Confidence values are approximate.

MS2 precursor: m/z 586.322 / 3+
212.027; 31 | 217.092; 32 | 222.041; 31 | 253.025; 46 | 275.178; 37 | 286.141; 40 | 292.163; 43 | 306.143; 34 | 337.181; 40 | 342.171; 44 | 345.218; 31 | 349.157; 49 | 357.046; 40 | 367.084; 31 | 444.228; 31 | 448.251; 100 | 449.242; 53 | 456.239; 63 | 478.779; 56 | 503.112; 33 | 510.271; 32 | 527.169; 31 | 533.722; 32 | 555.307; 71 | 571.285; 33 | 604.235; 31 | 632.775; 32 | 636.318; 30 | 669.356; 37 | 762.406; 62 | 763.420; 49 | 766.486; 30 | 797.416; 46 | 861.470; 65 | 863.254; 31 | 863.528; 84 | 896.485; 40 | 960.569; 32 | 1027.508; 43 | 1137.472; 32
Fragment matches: 448.25: y(4); 762.41: y(7); 861.47: y(8); 456.24: b(4); 555.31: b(5); 669.36: b(6); 797.42: b(7); 896.49: b(8)
Top candidate: NLDLVNQVVSQVSSVR
Probability correct: 90%
Modifications: none; Bonds covered: 7 of 15; Protein match: Cytochrome B pre-mRNA-processing protein 1 (CBP1, P07252); Protein positions: 119-134; Species: Saccharomyces cerevisiae

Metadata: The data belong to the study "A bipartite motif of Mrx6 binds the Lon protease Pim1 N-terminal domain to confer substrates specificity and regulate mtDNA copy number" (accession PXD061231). The sample derives from Saccharomyces cerevisiae. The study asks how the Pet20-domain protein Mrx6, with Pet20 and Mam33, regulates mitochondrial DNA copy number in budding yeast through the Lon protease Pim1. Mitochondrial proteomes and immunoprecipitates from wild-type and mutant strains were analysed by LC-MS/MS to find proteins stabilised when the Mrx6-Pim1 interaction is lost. Experimental condition: material: mitochondria. Proteins were subjected to digestion with trypsin. What were the spectra measured on? impact II. Fragment peaks have been charge-reduced to 1+ wherever their charge could be determined.